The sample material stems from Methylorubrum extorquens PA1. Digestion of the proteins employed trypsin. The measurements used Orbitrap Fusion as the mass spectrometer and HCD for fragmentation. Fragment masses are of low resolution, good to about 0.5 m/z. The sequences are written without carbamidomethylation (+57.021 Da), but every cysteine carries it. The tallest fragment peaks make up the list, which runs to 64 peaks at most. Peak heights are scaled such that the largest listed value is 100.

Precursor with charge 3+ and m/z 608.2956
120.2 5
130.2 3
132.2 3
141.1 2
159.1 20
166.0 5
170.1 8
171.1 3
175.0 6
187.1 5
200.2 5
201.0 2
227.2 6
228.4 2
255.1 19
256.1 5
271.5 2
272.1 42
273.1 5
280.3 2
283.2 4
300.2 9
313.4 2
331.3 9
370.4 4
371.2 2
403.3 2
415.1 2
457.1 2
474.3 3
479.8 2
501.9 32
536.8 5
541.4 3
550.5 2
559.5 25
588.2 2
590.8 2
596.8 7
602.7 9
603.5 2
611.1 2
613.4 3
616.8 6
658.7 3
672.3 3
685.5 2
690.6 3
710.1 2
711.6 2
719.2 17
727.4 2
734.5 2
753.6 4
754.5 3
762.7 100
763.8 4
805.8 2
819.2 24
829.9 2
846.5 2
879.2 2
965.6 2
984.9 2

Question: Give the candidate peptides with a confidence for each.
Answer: WISGFDDGTVADIDRR
Estimated confidence: 99%

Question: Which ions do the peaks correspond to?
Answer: 120.2 = Imm-F, 175.0 = y1+, 272.1 = a2+, 300.2 = b2+, 331.3 = y2+, 501.9 = y9++, 541.4 = y4-H2O+, 559.5 = y4+ or y10++, 602.7 = precursor-H2O+++, 616.8 = y11++, 690.6 = y12++, 719.2 = y13++, 762.7 = y14++, 819.2 = y15++

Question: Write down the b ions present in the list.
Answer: b2.

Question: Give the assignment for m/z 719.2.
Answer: The ion observed at m/z 719.2 is y13++. It represents the last 13 residues (GFDDGTVADIDRR), charge 2+.

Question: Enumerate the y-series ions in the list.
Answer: y1, y2, y9, y11, y12, y13, y14 and y15.